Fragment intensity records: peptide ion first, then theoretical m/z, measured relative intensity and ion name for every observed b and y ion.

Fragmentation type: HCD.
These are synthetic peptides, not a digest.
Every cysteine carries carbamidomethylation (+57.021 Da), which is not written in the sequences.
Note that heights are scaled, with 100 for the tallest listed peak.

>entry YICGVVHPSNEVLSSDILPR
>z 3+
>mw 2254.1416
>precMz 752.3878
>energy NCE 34
m/z RA label
175.119 7 y(1)
272.172 17 y(2)
277.155 22 b(2)
385.256 7 y(3)
437.185 3 b(3)
498.340 45 y(4)
613.367 12 y(5)
700.399 20 y(6)
713.880 2 y(13)++
782.410 14 y(14)++
787.431 67 y(7)
829.403 9 b(7)
900.515 54 y(8)
909.989 12 y(17)++
990.004 45 y(18)++
999.583 15 y(9)
1046.546 3 y(19)++
1128.626 2 y(10)
1242.669 3 y(11)
1256.573 11 b(11)
1329.701 15 y(12)
1426.754 100 y(13)
1563.812 11 y(14)
$$$$

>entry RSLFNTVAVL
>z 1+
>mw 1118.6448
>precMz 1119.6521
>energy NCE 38
m/z RA label
244.140 38 b(2)
357.224 50 b(3)
504.293 100 b(4)
618.336 63 b(5)
719.383 43 b(6)
818.452 45 b(7)
889.489 93 b(8)
988.557 96 b(9)
$$$$

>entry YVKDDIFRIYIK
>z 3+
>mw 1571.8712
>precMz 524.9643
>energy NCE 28
m/z RA label
147.113 40 y(1)
260.197 13 y(2)
263.139 100 b(2)
476.803 9 y(7)++
591.830 17 y(9)++
621.288 4 b(5)
655.877 65 y(10)++
657.348 10 b(10)++
705.411 22 y(11)++
713.890 7 b(11)++
$$$$

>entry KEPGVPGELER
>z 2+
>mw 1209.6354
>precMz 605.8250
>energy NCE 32
m/z RA label
175.119 10 y(1)
258.145 12 b(2)
350.685 9 y(6)++
355.198 2 b(3)
400.219 2 y(7)++
417.246 4 y(3)
477.256 34 y(9)++
511.287 12 b(5)
541.777 1 y(10)++
603.310 4 y(5)
700.362 96 y(6)
799.431 3 y(7)
856.452 9 y(8)
953.505 100 y(9)
1082.548 8 y(10)
$$$$